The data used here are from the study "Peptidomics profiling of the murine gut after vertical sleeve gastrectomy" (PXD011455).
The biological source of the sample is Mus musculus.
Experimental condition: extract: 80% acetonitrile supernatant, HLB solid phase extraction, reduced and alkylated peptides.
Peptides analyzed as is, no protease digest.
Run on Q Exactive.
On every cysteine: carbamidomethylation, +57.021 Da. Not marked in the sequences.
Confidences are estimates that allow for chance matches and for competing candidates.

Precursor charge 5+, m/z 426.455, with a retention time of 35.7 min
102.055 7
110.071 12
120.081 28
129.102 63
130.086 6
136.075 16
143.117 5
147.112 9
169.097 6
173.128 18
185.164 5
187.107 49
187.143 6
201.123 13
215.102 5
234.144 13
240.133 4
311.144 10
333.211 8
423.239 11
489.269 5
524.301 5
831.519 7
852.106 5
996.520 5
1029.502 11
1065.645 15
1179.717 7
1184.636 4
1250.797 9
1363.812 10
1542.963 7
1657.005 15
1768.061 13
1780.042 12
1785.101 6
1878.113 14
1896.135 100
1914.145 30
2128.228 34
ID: DVEKNNSRIKLGLKSLVSK
Confidence in the match: 99%
Modified residues: none | Theoretical neutral mass: 2127.2376 Da | Backbone bonds with an ion: 9 of 18 | Observed mass: 2127.239 Da | Stretches of unproven order: D1-V2, N6-K10, G12-L16
Annotated peaks: 102.055 -> imm E, 129.102 -> y1-H2O+, 130.086 -> y1-NH3+, 147.112 -> y1+, 173.128 -> internal-SL-CO, 187.107 -> a2+, 201.123 -> internal-SL, 215.102 -> b2+, 234.144 -> y2+, 333.211 -> y3+, 831.519 -> y8+, 1184.636 -> b10+, 1542.963 -> y14+, 1657.005 -> y15+, 1768.061 -> y16-NH3+, 1785.101 -> y16+, 1896.135 -> y17-H2O+, 1914.145 -> y17+, 2128.228 -> precursor+